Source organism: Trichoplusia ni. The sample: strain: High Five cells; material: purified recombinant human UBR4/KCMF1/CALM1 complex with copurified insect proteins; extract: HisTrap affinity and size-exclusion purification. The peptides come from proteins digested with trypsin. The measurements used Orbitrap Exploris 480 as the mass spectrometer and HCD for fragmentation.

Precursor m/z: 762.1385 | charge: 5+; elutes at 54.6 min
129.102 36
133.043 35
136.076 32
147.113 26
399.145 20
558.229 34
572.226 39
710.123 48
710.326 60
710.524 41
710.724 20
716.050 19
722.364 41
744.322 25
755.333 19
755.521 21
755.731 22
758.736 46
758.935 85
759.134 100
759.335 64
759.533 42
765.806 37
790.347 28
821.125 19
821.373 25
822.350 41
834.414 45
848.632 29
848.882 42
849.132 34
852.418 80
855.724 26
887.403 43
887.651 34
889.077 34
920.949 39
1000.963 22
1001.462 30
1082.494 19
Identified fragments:
147.11	y1 +K
834.41	y7
852.42	y14²⁺
920.95	y15²⁺ +H
1000.96	y16²⁺ +C[Carbamidomethyl]
1082.49	y17²⁺ +Y
855.72	y20³⁺ +C[Carbamidomethyl]QL
399.15	b3 +C[Carbamidomethyl]TH
572.23	b9²⁺
765.81	b12²⁺ +VC[Carbamidomethyl]Q
822.35	b13²⁺ +L
129.10	y1-H2O
133.04	a1
758.74	precursor-NH3⁵⁺
136.08	imm. Y
758.94	precursor-NH3⁵⁺ M+1
759.13	precursor-NH3⁵⁺ M+2
759.34	precursor-NH3⁵⁺ M+3
1001.46	y16²⁺ M+1
Hits: {"C[Carbamidomethyl]THQYVC[Carbamidomethyl]GHVC[Carbamidomethyl]QLYC[Carbamidomethyl]HGYDRQHLALQC[Carbamidomethyl]SQK": 0.90}
Precursor error: +0.5 ppm; Cleavages seen: 10 of 29; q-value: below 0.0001; Protein match: NFX1-type zinc finger-containing protein 1-like (LOC113498514, A0A7E5W1E6); Precursor neutral mass: 3805.656 Da; Order not fixed by the main ion series: C1-H3, Q4-H9, C11-Q12, G17-L23, A24-Q29